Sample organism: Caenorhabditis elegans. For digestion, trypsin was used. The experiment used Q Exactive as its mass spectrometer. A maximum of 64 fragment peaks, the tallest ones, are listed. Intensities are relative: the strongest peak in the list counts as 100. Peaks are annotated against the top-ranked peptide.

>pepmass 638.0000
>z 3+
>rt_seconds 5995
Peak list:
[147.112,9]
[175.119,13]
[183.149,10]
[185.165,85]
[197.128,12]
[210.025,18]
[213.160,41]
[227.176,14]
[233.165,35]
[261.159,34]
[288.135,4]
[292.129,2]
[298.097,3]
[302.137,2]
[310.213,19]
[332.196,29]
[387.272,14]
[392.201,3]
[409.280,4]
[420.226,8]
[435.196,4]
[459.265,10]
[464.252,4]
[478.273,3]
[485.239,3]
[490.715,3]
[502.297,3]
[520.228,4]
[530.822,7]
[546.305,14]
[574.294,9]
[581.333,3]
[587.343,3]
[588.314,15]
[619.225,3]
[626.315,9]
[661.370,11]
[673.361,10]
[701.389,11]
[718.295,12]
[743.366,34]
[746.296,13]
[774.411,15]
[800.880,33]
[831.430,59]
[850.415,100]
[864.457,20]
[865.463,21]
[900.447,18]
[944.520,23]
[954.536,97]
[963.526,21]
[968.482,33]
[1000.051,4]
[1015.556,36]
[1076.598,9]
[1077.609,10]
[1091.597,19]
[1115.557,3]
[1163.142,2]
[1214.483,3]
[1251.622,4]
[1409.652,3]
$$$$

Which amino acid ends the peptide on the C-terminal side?
It is arginine (R).

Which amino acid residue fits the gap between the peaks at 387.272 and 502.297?
With a residue mass of 115.027, aspartate (D) matches the gap of 115.025.

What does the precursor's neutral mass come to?
(m/z − 1.00728) × 3 = 1910.978 Da.

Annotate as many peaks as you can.
175.119 y1, 185.165 a2, 213.160 b2, 298.097 int C[Carbamidomethyl]H, 302.137 int VDS, 387.272 y3, 502.297 y4, 546.305 y9++, 626.315 y10++, 743.366 y12++, 800.880 y13++, 850.415 y14++, 954.536 y8, 1091.597 y9, 1251.622 y10

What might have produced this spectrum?
IVVDSFC[Carbamidomethyl]HPQNLDVIR
P(correct): 0.99
Likely co-fragmented peptide: FLALGTVDNAVR, 2+, precursor 638.36. Ions: 261.159 b2, 332.196 b3, 459.265 y4, 574.294 y5, 673.361 y6, 774.411 y7, 831.430 y8, 944.520 y9, 1015.556 y10